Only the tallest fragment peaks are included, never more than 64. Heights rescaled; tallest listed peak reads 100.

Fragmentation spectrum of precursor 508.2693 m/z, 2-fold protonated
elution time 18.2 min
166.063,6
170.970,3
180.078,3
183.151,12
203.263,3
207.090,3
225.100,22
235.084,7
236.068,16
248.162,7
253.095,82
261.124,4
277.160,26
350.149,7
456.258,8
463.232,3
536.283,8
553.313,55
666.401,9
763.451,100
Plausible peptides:
- DHPLPPPSR	near certain, 99%
Formula: C45H70N14O13
Calculated mass: 1014.5247 Da
Error: -0.6 ppm
Intensity explained: 85%
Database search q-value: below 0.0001
Source protein: E3 ubiquitin-protein ligase (LOC113498820, A0A7E5W2M6)
Position in protein: 1434-1442
Organism: Trichoplusia ni
Observed mass: 1014.524 Da
Identified fragments: y4 = 456.258; y5 +P = 553.313; y5^2 = 277.160; y6 +L = 666.401; y7 +P = 763.451; b2 +DH = 253.095; b3 +P = 350.149; b4 +L = 463.232; y5-NH3 = 536.283; b2-H2O = 235.084; a2 = 225.100

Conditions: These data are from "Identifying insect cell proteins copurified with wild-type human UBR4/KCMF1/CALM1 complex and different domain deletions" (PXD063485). The material is from Trichoplusia ni. The sample: strain: High Five cells; material: purified recombinant human UBR4/KCMF1/CALM1 complex with copurified insect proteins; extract: HisTrap affinity and size-exclusion purification. The proteins had been digested by trypsin. Which instrument and fragmentation? Orbitrap Exploris 480 and HCD.